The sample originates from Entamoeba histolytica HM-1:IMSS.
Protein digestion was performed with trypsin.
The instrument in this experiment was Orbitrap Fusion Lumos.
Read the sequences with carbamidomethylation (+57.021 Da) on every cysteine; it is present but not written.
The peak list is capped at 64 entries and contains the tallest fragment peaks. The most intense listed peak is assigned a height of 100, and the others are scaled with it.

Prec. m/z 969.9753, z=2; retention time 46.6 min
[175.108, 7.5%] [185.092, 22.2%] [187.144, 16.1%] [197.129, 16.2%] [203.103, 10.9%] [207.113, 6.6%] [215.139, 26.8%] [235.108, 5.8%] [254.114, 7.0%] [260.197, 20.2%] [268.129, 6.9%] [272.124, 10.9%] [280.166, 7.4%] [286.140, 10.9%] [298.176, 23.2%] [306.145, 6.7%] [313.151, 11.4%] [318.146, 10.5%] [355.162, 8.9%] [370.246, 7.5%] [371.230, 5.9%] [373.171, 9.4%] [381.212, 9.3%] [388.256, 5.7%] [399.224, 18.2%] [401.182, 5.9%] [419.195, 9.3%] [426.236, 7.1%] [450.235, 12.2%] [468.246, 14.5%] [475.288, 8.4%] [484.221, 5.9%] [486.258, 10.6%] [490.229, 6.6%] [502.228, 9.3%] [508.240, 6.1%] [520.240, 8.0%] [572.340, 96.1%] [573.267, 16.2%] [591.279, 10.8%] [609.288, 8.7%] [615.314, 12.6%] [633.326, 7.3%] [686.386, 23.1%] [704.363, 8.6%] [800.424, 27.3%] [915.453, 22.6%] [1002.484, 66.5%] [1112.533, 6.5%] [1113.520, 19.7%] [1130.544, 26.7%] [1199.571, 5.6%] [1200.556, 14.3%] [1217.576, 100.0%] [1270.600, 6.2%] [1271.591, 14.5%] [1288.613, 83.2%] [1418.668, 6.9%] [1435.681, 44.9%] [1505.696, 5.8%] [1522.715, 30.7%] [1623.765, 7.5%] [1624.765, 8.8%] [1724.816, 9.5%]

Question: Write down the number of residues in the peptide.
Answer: It has 18 residues.

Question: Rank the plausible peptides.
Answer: ITTTSFASQSDNNPSQIK [confident, 99%]

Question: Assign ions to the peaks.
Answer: int(TT-CO) = 175.108, int(PS) = 185.092, a2+ = 187.144, b2-H2O+ = 197.129, int(TT) = 203.103, int(SF-CO) = 207.113, b2+ = 215.139, int(SF) = 235.108, y2+ = 260.197, b3-H2O+ = 298.176, int(SFA) = 306.145, int(PSQ) = 313.151, y3-H2O+ = 370.246, y3-NH3+ = 371.230, y3+ = 388.256, b4-H2O+ = 399.224, int(PSQI) = 426.236, y4+ = 475.288, b5-H2O+ = 486.258, y5+ = 572.340, y11++ = 609.288, b6-H2O+ = 633.326, y6+ = 686.386, b7-H2O+ = 704.363, y7+ = 800.424, y8+ = 915.453, y9+ = 1002.484, y10-H2O+ = 1112.533, y10-NH3+ = 1113.520, y10+ = 1130.544, y11-H2O+ = 1199.571, y11-NH3+ = 1200.556, y11+ = 1217.576, y12-H2O+ = 1270.600, y12-NH3+ = 1271.591, y12+ = 1288.613, y13-NH3+ = 1418.668, y13+ = 1435.681, y14-NH3+ = 1505.696, y14+ = 1522.715, y15+ = 1623.765, y15+ isotope = 1624.765, y16+ = 1724.816

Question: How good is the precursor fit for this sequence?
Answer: The theoretical value, m/z 969.9738, yields a relative error of +1.5 ppm.